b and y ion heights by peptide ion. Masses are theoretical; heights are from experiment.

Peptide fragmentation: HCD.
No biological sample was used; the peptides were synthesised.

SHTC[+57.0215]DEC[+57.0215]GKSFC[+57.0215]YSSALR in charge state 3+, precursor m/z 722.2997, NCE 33
[175.119,33] (y1); [225.098,100] (b2); [288.203,5] (y2); [326.146,13] (b3); [359.240,4] (y3);
[446.272,12] (y4); [533.304,27] (y5); [601.203,6] (b5); [609.800,10] (y10²⁺); [638.311,6] (y11²⁺);
[696.367,31] (y6); [718.326,5] (y12²⁺); [730.246,7] (b6); [782.848,5] (y13²⁺); [840.361,7] (y14²⁺);
[856.398,50] (y7); [890.277,4] (b7); [920.377,17] (y15²⁺); [947.298,6] (b8); [970.900,27] (y16²⁺);
[1003.467,47] (y8); [1090.499,77] (y9); [1218.594,8] (y10); [1275.615,17] (y11); [1435.646,7] (y12);
[1679.715,4] (y14)

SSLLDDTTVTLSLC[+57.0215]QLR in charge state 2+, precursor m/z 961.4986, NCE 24
[175.119,6] (y1); [288.155,15] (b3); [288.203,5] (y2); [401.239,7] (b4); [576.292,21] (y4);
[689.376,16] (y5); [732.341,12] (b7); [776.408,64] (y6); [833.389,6] (b8); [889.492,23] (y7);
[932.457,14] (b9); [990.540,100] (y8); [1089.609,31] (y9); [1190.656,32] (y10); [1291.704,13] (y11);
[1406.731,26] (y12); [1521.758,42] (y13); [1634.842,12] (y14)

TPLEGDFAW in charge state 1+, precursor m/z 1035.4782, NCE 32
[199.108,37] (b2); [205.097,9] (y1); [276.134,15] (y2); [312.192,57] (b3); [441.234,59] (b4);
[498.256,10] (b5); [613.283,100] (b6); [760.351,26] (b7); [831.388,22] (b8); [934.430,9] (y8)

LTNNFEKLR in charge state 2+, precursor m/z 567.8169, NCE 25
[175.119,16] (y1); [215.139,27] (b2); [288.203,13] (y2); [329.182,3] (b3); [403.730,6] (y6²⁺);
[416.298,17] (y3); [443.225,7] (b4); [460.751,77] (y7²⁺); [511.275,100] (y8²⁺); [545.341,23] (y4);
[590.293,6] (b5); [692.409,24] (y5); [719.336,3] (b6); [806.452,24] (y6); [847.431,1] (b7);
[920.495,51] (y7); [960.515,8] (b8); [1021.543,8] (y8)

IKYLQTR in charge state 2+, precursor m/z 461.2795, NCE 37
[175.119,8] (y1); [242.186,4] (b2); [276.167,3] (y2); [404.225,8] (y3); [404.737,7] (y6²⁺);
[405.250,4] (b3); [517.309,28] (y4); [680.373,100] (y5); [808.468,12] (y6)

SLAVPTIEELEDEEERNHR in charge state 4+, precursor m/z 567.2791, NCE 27
[175.119,3] (y1); [201.123,24] (b2); [272.160,25] (b3); [356.186,2] (y5²⁺); [371.229,20] (b4);
[420.707,2] (y6²⁺); [442.873,4] (y10³⁺); [468.282,1] (b5); [485.228,7] (y7²⁺); [542.742,18] (y8²⁺);
[569.329,8] (b6); [607.263,43] (y9²⁺); [632.629,100] (y15³⁺); [663.805,36] (y10²⁺); [665.652,6] (y16³⁺);
[682.413,3] (b7); [728.327,42] (y11²⁺); [792.848,52] (y12²⁺); [811.456,1] (b8); [840.407,1] (y6);
[849.390,16] (y13²⁺); [899.914,7] (y14²⁺); [940.499,3] (b9); [948.440,21] (y15²⁺)